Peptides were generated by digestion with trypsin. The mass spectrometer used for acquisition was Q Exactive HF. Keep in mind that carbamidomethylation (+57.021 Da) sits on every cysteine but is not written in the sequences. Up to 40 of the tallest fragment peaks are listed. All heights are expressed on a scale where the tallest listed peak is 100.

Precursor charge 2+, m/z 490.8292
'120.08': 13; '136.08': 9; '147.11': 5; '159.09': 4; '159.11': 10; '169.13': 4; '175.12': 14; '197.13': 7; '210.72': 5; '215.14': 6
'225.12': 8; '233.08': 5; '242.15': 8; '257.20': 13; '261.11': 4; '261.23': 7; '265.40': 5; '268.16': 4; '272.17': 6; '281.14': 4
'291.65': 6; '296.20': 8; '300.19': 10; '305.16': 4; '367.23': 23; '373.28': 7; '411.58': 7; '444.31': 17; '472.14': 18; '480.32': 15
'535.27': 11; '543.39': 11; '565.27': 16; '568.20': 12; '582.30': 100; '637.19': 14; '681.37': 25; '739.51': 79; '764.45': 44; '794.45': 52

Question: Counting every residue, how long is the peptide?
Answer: It has 9 residues.

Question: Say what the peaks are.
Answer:
m/z 147.11: y1
m/z 225.12: b2-NH3
m/z 242.15: b2
m/z 296.20: int. PVV
m/z 367.23: int. PVVA
m/z 373.28: y3
m/z 444.31: y4
m/z 480.32: int. PVVAL
m/z 543.39: y5
m/z 739.51: y7

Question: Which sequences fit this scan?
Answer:
1) LQPVVALLK (secure, 99%)
Another precursor seems to contribute: SVLVPYFR (2+), giving y1 175.12, b3 300.19, y4 582.30, y5 681.37, y6 794.45